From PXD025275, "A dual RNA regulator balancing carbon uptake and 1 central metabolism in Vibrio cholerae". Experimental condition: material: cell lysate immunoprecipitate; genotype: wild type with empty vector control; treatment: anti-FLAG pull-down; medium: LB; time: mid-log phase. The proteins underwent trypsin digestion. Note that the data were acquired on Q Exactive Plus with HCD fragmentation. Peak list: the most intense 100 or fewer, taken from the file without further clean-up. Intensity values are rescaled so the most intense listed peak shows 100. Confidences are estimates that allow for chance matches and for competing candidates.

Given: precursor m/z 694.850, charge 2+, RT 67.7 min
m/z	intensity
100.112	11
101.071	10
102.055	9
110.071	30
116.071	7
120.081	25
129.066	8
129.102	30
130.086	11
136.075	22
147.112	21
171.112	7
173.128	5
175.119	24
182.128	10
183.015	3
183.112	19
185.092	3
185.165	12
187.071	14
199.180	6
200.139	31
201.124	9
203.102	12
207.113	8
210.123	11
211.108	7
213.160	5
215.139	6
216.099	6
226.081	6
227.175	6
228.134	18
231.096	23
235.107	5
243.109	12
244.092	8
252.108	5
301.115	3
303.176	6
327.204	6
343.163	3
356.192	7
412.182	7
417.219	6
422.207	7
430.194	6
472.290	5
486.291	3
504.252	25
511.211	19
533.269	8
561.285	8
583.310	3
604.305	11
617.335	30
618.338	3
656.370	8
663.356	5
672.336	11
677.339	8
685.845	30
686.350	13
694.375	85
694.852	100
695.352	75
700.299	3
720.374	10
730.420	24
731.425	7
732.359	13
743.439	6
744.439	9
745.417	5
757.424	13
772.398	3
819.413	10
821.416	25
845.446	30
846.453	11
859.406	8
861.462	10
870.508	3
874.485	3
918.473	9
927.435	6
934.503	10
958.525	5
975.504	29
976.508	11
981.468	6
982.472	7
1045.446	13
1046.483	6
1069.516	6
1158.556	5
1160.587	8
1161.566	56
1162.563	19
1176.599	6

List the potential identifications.
1. QVGEGGMLLSGGQR [0.99]

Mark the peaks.
175.119 (y1 +R); 303.176 (y2 +Q); 417.219 (y4 +GG); 504.252 (y5 +S); 617.335 (y6 +L); 730.420 (y7 +L); 861.462 (y8 +M); 918.473 (y9 +G); 975.504 (y10 +G); 1161.566 (y12 +GE); 228.134 (b2 +QV); 210.123 (b2-H2O); 211.108 (b2-NH3); 511.211 (b6-NH3); 101.071 (a1); 200.139 (a2); 685.845 (precursor-H2O²⁺); 694.852 (precursor²⁺); 226.081 (int(GEG-H2O)); 243.109 (int(GGQ)); 244.092 (int(GEG)); 301.115 (int(GEGG)); 343.163 (int(VGEG)); 102.055 (immonium E); 618.338 (y6 isotope); 686.350 (precursor-H2O²⁺ isotope); 695.352 (precursor²⁺ isotope); 731.425 (y7 isotope); 976.508 (y10 isotope); 1162.563 (y12 isotope)